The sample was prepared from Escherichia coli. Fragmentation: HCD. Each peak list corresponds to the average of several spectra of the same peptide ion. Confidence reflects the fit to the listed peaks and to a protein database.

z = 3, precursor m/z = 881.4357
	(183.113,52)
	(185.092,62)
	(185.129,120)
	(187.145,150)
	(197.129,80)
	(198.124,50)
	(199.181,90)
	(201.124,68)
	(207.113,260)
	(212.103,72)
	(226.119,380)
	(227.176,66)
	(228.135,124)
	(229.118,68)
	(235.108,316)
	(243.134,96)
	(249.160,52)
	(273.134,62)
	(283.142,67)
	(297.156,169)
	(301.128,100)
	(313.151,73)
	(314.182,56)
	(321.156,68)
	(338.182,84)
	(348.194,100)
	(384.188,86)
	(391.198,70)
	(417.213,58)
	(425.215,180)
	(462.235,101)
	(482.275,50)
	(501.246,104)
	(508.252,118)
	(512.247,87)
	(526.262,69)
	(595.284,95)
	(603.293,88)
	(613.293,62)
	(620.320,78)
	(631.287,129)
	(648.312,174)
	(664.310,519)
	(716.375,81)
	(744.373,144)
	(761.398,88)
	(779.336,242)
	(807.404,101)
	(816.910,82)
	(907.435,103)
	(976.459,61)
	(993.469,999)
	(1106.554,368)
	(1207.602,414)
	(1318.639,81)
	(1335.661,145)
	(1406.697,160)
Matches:
#1 AYLNWLYSPQAQTIITDYYYR: 0.99
Modifications: none
Elemental formula: C126H176N28O35
Explained intensity: 79%
Taxon: Escherichia coli
Order not shown by the fragments: A1-Y2, Y7-Q10, I15-T16, Y20-R21
Matched peaks: y7 (993.469) | y4 (664.310) | y9 (1207.602) | PQ internal (226.119) | y8 (1106.554) | b2 (235.108) | a2 (207.113) | y5 (779.336) | PQAQ internal (425.215) | b5 (648.312) | PQA internal (297.156) | y11 (1406.697) | y10 (1335.661) | b6-NH3 (744.373) | b5-NH3 (631.287) | LN internal (228.135) | y3 (501.246) | b7-NH3 (907.435) | y13-H2O^2 (807.404) | b4 (462.235) | NW internal (301.128) | b3 (348.194) | II-CO internal (199.181) | b6 (761.398) | SPQA internal (384.188) | y2 (338.182) | y10-NH3 (1318.639) | a5 (620.320) | SPQ internal (313.151) | YLN internal (391.198) | PQAQT internal (526.262) | y2-NH3 (321.156) | II internal (227.176) | SP internal (185.092) | NW-CO internal (273.134) | PQ-CO internal (198.124)